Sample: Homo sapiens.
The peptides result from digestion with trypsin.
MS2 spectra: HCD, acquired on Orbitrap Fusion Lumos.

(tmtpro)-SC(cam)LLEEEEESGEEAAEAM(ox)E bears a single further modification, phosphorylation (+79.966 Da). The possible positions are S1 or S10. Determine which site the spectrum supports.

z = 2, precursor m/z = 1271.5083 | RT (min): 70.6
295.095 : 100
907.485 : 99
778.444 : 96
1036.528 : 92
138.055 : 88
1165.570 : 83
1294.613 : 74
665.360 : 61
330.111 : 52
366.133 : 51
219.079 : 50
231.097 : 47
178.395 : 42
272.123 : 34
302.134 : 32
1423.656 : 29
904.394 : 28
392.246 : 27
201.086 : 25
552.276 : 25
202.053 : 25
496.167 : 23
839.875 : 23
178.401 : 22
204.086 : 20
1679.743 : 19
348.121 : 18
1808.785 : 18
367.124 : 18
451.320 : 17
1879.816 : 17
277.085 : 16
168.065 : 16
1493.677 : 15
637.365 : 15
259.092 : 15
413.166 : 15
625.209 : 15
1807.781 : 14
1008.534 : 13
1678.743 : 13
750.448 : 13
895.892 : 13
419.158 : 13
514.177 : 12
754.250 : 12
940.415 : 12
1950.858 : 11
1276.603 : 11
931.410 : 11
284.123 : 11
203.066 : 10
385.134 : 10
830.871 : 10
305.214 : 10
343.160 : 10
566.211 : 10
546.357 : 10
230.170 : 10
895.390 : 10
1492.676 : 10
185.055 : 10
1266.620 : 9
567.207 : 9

Position of the modification: S10. Written out: (tmtpro)-SC(cam)LLEEEEES(ph)GEEAAEAM(ox)E. b4 at 778.444, b5 at 907.485 and b6 at 1036.528: consistent with S10, not with S1.

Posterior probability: 99%
Peak identities: [(201.086, "internal EA"), (219.079, "internal AM(ox)"), (231.097, "y2-64"), (259.092, "internal EE"), (272.123, "internal EAA"), (277.085, "y2-18"), (295.095, "y2"), (302.134, "y3-64"), (305.214, "intact tag"), (343.160, "internal AAEA"), (348.121, "y3-18"), (366.133, "y3"), (392.246, "b1"), (419.158, "internal AEAM(ox)"), (552.276, "b2"), (566.211, "y5"), (637.365, "a3"), (665.360, "b3"), (750.448, "a4"), (778.444, "b4"), (907.485, "b5"), (1008.534, "a6"), (1036.528, "b6"), (1165.570, "b7"), (1266.620, "a8"), (1276.603, "b8-18"), (1294.613, "b8"), (1423.656, "b9"), (1492.676, "b10-98"), (1493.677, "b10-98 isotope"), (1678.743, "b12-98"), (1679.743, "b12-98 isotope"), (1807.781, "b13-98"), (1808.785, "b13-98 isotope")]